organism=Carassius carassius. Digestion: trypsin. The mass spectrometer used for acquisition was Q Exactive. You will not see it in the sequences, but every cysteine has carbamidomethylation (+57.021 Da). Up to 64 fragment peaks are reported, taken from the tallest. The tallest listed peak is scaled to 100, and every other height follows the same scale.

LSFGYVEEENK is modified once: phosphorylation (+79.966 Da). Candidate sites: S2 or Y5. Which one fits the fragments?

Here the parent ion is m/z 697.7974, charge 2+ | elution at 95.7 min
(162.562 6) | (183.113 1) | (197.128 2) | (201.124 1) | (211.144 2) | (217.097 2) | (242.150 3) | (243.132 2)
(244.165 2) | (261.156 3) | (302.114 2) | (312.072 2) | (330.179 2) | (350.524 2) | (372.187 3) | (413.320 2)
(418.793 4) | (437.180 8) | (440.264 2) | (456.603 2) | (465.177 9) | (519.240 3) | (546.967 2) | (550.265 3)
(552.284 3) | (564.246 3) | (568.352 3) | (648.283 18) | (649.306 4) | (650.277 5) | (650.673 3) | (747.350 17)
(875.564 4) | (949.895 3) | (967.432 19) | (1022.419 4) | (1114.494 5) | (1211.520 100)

The modified site is S2, giving LS[Phospho]FGYVEEENK. The evidence from y8 at 967.432 and y9 at 1114.494 fits S2 and not Y5.

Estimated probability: 0.99
Assignments:
mz,ion
261.16,y2
519.24,y4
648.28,y5
747.35,y6
967.43,y8
1114.49,y9
372.19,y3-18
183.11,b2-98
330.18,b3-98
550.27,b5-98